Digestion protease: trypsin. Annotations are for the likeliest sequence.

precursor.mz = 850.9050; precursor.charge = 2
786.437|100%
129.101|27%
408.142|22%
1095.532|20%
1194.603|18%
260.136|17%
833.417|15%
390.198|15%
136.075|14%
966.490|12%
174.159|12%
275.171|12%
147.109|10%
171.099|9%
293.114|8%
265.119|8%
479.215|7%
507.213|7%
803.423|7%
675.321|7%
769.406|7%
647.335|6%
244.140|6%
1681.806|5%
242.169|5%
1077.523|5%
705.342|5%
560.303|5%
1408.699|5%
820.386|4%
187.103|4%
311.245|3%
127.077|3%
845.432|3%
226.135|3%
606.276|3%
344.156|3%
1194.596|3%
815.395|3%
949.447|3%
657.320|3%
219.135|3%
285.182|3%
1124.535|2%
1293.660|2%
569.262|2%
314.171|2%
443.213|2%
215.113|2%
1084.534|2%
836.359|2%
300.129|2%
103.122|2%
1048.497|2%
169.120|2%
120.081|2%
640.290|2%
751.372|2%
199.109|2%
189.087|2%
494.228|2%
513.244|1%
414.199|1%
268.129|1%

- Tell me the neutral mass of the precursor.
  By the relation M = (m/z − 1.00728) × 2, M is 1699.795 Da.

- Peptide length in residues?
  14 residues.

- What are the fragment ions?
  - y5, 560.303
- y6 +D, 675.321
- y7 +K, 803.423
- y8 +Y, 966.490
- y9 +E, 1095.532
- y10 +V, 1194.603
- y11 +V, 1293.660
- y11^2, 647.335
- y12 +D, 1408.699
- b2 +YE, 293.114
- b3 +D, 408.142
- b4 +V, 507.213
- b5 +V, 606.276
- y1-H2O, 129.101
- y6-H2O, 657.320
- y8-NH3, 949.447
- y9-H2O, 1077.523
- a2, 265.119
- a4, 479.215
- int. DVV, 314.171
- int. DNAI, 414.199
- int. EDVV, 443.213
- Y immonium, 136.075

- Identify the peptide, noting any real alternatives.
  1) YEDVVEYKDDNAIK (high)

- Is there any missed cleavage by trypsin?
  1 found, after K8.

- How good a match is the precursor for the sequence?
  Calculated m/z 850.9043 implies an error of +0.8 ppm.

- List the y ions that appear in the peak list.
  y5, y6, y7, y8, y9, y10, y11 and y12.

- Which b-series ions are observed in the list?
  b2, b3, b4 and b5.